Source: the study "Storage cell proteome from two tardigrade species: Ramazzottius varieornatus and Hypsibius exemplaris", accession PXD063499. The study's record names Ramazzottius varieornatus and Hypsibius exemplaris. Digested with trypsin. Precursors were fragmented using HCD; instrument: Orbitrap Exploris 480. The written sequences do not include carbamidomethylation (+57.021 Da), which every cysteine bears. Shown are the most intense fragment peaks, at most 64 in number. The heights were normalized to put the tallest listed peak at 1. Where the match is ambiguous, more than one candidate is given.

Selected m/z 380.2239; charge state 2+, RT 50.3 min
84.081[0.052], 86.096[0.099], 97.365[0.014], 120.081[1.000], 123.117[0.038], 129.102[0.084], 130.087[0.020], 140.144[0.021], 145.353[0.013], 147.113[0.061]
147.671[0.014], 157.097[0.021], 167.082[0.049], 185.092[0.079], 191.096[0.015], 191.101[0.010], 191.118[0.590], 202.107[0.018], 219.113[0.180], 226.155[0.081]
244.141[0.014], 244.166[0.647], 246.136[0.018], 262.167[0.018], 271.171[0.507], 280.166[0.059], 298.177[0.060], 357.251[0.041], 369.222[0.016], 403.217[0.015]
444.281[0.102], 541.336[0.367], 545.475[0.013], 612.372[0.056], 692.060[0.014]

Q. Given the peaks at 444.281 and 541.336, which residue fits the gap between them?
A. The spacing comes out at 97.055. That corresponds to proline (P), residue mass 97.053.

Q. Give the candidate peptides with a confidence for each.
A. FAPSIPK (99%)

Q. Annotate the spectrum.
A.
84.081 imm(K-NH3)
86.096 imm(L/I)
120.081 imm(F)
129.102 y1-H2O
130.087 y1-NH3
147.113 y1
157.097 internal PS-CO
167.082 internal PS-H2O
185.092 internal PS
191.118 a2
219.113 b2
226.155 y2-H2O
244.166 y2
262.167 y5-H2O^2
271.171 y5^2
298.177 y6-NH3^2
357.251 y3
444.281 y4
541.336 y5
612.372 y6

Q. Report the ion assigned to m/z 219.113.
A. m/z 219.113 is b2: the first 2 residues (FA), charge 1+.

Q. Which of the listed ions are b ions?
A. b2.